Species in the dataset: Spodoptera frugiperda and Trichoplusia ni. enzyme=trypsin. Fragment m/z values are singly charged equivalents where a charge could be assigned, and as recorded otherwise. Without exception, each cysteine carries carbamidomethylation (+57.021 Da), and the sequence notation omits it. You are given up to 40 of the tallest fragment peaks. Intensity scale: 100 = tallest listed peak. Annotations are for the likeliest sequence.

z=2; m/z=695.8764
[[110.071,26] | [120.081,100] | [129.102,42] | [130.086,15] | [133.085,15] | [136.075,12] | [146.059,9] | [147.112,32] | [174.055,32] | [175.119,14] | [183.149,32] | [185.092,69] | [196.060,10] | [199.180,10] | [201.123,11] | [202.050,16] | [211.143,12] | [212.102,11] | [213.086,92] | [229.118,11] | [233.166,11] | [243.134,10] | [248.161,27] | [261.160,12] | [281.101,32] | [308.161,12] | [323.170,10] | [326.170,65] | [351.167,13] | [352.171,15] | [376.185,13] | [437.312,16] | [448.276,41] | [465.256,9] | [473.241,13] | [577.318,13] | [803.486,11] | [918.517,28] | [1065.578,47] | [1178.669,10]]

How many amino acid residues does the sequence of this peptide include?
Its length is 12 residues.

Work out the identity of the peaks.
- 147.112: y1 +K
- 248.161: y2 +T
- 448.276: y4 +SL
- 577.318: y5 +E
- 803.486: y7 +IL
- 918.517: y8 +D
- 1065.578: y9 +F
- 1178.669: y10 +L
- 213.086: b2 +DP
- 326.170: b3 +L
- 473.241: b4 +F
- 129.102: y1-H2O
- 130.086: y1-NH3
- 308.161: b3-H2O
- 185.092: a2
- 183.149: PL-CO internal
- 201.123: SL internal
- 211.143: PL internal
- 229.118: DI internal
- 233.166: LF-CO internal
- 243.134: LE internal
- 261.160: LF internal
- 376.185: LFD internal
- 120.081: F immonium

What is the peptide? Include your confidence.
DPLFDILESLTK
Confidence in the match: confident
Could also be: nothing close

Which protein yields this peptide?
1-phosphatidylinositol 4-kinase (LOC118274492, A0A9R0EYN1, Spodoptera frugiperda), residues 1732 to 1743.

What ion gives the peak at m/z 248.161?
The ion y2 accounts for m/z 248.161: the last 2 residues (TK), charge 1+.